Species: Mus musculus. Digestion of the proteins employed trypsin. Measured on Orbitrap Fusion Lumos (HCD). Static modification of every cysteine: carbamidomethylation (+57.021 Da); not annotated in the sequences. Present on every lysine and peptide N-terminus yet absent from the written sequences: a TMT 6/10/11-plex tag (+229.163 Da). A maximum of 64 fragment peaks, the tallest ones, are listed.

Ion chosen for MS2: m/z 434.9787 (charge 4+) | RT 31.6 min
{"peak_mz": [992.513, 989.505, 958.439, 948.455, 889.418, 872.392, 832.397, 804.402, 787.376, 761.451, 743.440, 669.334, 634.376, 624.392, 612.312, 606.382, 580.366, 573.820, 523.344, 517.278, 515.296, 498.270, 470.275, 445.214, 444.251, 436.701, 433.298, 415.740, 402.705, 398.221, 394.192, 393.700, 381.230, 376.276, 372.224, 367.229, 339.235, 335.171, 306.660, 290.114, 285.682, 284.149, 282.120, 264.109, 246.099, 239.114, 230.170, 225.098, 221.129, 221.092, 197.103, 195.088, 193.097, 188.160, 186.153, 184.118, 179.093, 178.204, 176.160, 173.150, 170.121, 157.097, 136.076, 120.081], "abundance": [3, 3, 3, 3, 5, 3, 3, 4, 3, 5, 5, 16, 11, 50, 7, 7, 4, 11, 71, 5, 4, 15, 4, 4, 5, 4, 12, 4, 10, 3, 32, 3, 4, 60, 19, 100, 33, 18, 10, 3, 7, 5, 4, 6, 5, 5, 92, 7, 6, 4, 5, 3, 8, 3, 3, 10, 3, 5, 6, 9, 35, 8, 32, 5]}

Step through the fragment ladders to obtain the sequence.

Neutral mass 1735.886 Da (precursor m/z 434.9787, 4+).

y series, read from the C-terminus, starting from water plus a proton (19.018):
y1 376.276: +357.258 = K(+229.16)
y2 523.344: +147.068 = F
y3 624.392: +101.048 = T
y4 761.451: +137.059 = H
Taking the last y ion from MH+ leaves 975.44 = a gap (residues unknown)

b fragments, read from the N-terminus, starting with one proton (1.007):
b1 367.229: +366.222 = H with the terminal +229.16
b2 498.270: +131.041 = M
b3 612.312: +114.042 = N
b4 669.334: +57.022 = G
b5 832.397: +163.063 = Y
b6 889.418: +57.021 = G

Between the cleavages of b 889.418 and y 761.451, by the precursor mass: 87.03 = S

The matching peptide is HMNGYGSHTFK; 1735.887 Da is its calculated mass.

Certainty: 0.99
What each peak is:
120.081	immonium F
136.076	immonium Y
184.118	b1 2+
193.097	int. GY-CO
197.103	int. SH-CO
221.092	int. GY
225.098	int. SH
230.170	whole tag
239.114	int. HT
264.109	int. GSH-H2O
282.120	int. GSH
306.660	b3 2+
335.171	b4 2+
339.235	a1
367.229	b1
372.224	y4-H2O 2+
376.276	y1
381.230	y4 2+
415.740	y5-H2O 2+
436.701	b6-NH3 2+
444.251	y6-H2O 2+
445.214	b6 2+
470.275	a2
498.270	b2
523.344	y2
606.382	y3-H2O
612.312	b3
624.392	y3
669.334	b4
743.440	y4-H2O
761.451	y4
804.402	a5
832.397	b5
872.392	b6-NH3
889.418	b6
958.439	b7-H2O